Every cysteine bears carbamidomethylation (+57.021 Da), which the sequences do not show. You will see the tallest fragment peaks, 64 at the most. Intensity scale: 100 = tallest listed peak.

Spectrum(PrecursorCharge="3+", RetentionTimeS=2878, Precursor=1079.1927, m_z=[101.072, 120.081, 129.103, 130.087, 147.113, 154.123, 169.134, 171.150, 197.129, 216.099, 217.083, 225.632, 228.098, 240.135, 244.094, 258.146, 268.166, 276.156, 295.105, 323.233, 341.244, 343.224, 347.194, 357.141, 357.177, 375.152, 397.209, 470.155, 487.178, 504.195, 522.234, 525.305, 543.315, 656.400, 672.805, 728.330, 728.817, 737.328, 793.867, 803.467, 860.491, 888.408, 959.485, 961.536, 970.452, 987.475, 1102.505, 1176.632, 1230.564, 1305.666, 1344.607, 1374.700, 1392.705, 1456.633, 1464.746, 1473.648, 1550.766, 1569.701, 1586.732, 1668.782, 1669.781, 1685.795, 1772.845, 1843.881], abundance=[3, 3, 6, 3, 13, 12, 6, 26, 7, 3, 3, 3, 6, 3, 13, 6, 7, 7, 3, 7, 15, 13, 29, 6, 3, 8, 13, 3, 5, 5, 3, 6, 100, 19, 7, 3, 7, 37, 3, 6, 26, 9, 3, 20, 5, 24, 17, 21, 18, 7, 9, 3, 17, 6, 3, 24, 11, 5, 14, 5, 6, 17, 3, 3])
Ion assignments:
- y1, 147.113
- y2, 276.156
- y3, 347.194
- y5, 543.315
- y6, 656.400
- y7, 803.467
- y8, 860.491
- y9, 961.536
- y11, 1176.632
- y12, 1305.666
- y13, 1392.705
- y15, 1550.766
- b3, 375.152
- b4, 504.195
- b7, 888.408
- b8, 987.475
- b9, 1102.505
- b10, 1230.564
- b11, 1344.607
- b11^2, 672.805
- b12, 1473.648
- b12^2, 737.328
- b13, 1586.732
- b13^2, 793.867
- b14, 1685.795
- b15, 1772.845
- b16, 1843.881
- y1-H2O, 129.103
- y1-NH3, 130.087
- y2-H2O, 258.146
- y5-H2O, 525.305
- y13-H2O, 1374.700
- b2-H2O, 228.098
- b3-H2O, 357.141
- b8-NH3, 970.452
- b12-NH3, 1456.633
- b12-H2O^2, 728.330
- b12-NH3^2, 728.817
- b13-NH3, 1569.701
- b14-NH3, 1668.782
- a8, 959.485
- PV-CO internal, 169.134
- PV internal, 197.129
- SQ internal, 216.099
- SE internal, 217.083
- DQ internal, 244.094
- PVA internal, 268.166
- NEL internal, 357.177
- PVAE internal, 397.209
- DQNE internal, 487.178
- Imm-Q, 101.072
- Imm-F, 120.081
- b14-NH3+i, 1669.781
Proposed sequence: [Carbamyl]-TTEELDRVDQNELVSASESQTGFLPVAEK (confidence 90%)
Mods: carbamylation on the N-terminus
Calculated mass: 3234.5528 Da
Bond coverage: 22 of 28
From protein: High affinity cationic amino acid transporter 1 (Slc7a1, Q09143)
Location: 439-467
Taxon: Mus musculus
Observed mass: 3234.556 Da
Residues whose order the peaks leave open: T1-E3, L5-R7, S19-Q20, P25-V26

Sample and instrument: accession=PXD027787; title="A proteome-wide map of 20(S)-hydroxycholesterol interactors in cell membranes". Sample source (organism): Mus musculus. The sample: strain: NIH3T3; material: cell lysate; extract: biotinylated 20(S)-hydroxycholesterol probe pulldown. Digested with trypsin. Ions fragmented via HCD.